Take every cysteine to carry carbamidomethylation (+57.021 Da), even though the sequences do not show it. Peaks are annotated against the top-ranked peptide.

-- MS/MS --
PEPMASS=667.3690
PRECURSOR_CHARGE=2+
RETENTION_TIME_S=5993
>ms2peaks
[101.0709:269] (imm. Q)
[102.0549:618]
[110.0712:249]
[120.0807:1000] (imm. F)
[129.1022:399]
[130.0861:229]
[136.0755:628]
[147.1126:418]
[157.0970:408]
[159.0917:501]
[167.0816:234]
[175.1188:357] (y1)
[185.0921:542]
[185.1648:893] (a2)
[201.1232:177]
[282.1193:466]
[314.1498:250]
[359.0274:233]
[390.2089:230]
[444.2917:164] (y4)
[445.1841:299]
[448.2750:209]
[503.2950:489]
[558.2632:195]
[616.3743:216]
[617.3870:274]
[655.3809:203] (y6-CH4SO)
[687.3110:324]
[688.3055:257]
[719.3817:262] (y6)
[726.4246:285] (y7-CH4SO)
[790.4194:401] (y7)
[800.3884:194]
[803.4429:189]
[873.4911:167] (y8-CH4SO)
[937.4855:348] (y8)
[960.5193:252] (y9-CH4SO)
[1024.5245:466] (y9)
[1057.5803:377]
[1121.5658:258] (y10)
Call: VIPSFAQM(ox)LGVR, 90% / VIPSFSQMLGVR, 10%
More than one peptide fits the precursor and some of the fragments.
Modified residues: oxidation on M8 | Explained intensity: 38% | Protein match: Oxygen-insensitive NADPH nitroreductase (rdxA, O25608) | Organism: Helicobacter pylori

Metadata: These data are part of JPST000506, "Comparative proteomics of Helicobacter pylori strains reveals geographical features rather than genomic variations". The peptides come from proteins digested with trypsin.